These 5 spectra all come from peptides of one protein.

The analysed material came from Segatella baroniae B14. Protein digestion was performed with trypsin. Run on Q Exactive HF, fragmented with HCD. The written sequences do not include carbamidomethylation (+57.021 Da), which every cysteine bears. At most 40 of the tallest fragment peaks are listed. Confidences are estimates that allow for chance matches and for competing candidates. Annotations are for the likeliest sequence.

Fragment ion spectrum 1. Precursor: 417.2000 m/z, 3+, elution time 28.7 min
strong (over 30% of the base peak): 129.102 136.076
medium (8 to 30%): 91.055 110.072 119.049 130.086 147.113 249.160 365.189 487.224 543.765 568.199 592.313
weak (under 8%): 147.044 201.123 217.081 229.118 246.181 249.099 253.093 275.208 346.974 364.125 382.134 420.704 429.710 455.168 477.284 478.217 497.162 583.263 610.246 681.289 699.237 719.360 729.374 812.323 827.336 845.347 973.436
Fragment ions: y1 +K 147.113 | y2 +K 275.208 | y4 +AM 477.284 | y5 +D 592.313 | y6 +H 729.374 | y6++ 365.189 | y7++ +E 429.710 | y8 +D 973.436 | y8++ 487.224 | y9++ +I 543.765 | y1-H2O 129.102 | y1-NH3 130.086 | y7-H2O++ 420.704 | y8-H2O++ 478.217 | a2 249.160 | internal ID-CO 201.123 | internal ID 229.118 | internal HD 253.093 | internal DEH-H2O 364.125 | internal DEH 382.134 | internal HDAM 455.168 | internal DEHD 497.162 | immonium H 110.072 | immonium Y 136.076
Candidates:
1) YIDEHDAMKK (99%)

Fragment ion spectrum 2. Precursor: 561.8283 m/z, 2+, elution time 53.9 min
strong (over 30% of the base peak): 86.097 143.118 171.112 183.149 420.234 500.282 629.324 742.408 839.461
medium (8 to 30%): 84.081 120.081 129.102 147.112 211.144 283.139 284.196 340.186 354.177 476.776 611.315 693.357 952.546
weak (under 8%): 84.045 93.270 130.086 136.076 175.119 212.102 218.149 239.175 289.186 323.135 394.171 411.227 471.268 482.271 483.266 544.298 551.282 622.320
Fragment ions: y1 +K 147.112 | y2 +A 218.149 | y3 +A 289.186 | y5 +PN 500.282 | y6 +E 629.324 | y7 +L 742.408 | y8 +P 839.461 | y8++ 420.234 | y9 +L 952.546 | y9++ 476.776 | b2 +AV 171.112 | b3 +L 284.196 | y1-H2O 129.102 | y1-NH3 130.086 | y6-H2O 611.315 | y8-H2O++ 411.227 | a2 143.118 | internal LP-CO 183.149 | internal LP 211.144 | internal PN 212.102 | internal PNA 283.139 | internal PLE 340.186 | internal PNAA 354.177 | internal PLEPN 551.282 | internal PLEPNA 622.320 | immonium E-H2O 84.045 | immonium K-NH3 84.081 | immonium L/I 86.097
Candidates:
1) AVLPLEPNAAK (99%)

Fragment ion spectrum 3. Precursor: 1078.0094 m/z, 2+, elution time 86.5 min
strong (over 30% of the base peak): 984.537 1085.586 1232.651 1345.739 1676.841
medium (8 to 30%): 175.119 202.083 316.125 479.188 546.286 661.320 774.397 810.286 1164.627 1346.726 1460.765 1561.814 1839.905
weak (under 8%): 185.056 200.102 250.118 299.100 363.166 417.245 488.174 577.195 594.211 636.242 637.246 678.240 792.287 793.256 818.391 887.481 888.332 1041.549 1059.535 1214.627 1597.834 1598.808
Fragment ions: y1 +R 175.119 | y3 +IE 417.245 | y4 +E 546.286 | y5 +D 661.320 | y6 +I 774.397 | y7 +I 887.481 | y8 +P 984.537 | y9 +T 1085.586 | y10 +F 1232.651 | y11 +I 1345.739 | y12 +D 1460.765 | y13 +T 1561.814 | y14 +D 1676.841 | y15 +Y 1839.905 | b2 +NS 202.083 | b3 +N 316.125 | b4 +Y 479.188 | b5 +D 594.211 | b7 +TD 810.286 | b2-NH3 185.056 | b3-NH3 299.100 | b5-NH3 577.195 | b6-NH3 678.240 | b7-H2O 792.287 | b7-NH3 793.256
Candidates:
1) NSNYDTDIFTPIIDEIER (99%)

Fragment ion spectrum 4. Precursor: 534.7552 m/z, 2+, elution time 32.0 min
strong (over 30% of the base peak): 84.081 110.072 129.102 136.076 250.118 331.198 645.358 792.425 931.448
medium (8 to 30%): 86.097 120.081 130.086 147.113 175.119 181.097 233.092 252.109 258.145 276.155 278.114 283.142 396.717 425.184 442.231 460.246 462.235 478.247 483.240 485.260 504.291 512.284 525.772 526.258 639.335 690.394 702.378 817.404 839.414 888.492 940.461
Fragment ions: y1 +R 175.119 | y4 +EVG 460.246 | y6 +LE 702.378 | y7 +D 817.404 | y8 +N 931.448 | b2 +HN 252.109 | immonium L/I 86.097 | immonium H 110.072
Candidates:
1) HNDLEEVGR (99%)
Probably mixed in: NYFGKEPSK, 2+, precursor 535.27. Ions: y1 147.113 | b2 278.114 | y3 331.198 | b3 425.184 | y6 645.358 | y7 792.425

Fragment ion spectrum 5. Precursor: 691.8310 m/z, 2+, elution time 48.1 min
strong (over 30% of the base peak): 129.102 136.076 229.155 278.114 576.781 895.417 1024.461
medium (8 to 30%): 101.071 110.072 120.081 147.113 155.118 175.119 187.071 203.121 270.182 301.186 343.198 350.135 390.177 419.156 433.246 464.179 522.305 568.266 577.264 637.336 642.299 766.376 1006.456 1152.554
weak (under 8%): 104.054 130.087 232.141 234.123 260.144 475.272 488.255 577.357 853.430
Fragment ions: y1 +R 175.119 | y4 +SFL 522.305 | y5 +D 637.336 | y6 +E 766.376 | y7 +E 895.417 | y8 +E 1024.461 | y9 +K 1152.554 | y9++ 576.781 | y10++ +M 642.299 | b4 488.255 | y8-H2O 1006.456 | y9-NH3++ 568.266 | a2 203.121 | internal DSF 350.135 | immonium M 104.054 | immonium F 120.081
Candidates:
1) VMKEEEDSFLR (99%)

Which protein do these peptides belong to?
Alanine--tRNA ligase (alaS, D8DT48).

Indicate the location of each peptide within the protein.
HNDLEEVGR (74-82), NSNYDTDIFTPIIDEIER (253-270), VMKEEEDSFLR (378-388), YIDEHDAMKK (748-757), AVLPLEPNAAK (789-799).

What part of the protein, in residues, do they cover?
59 of 888 residues, which is 7%.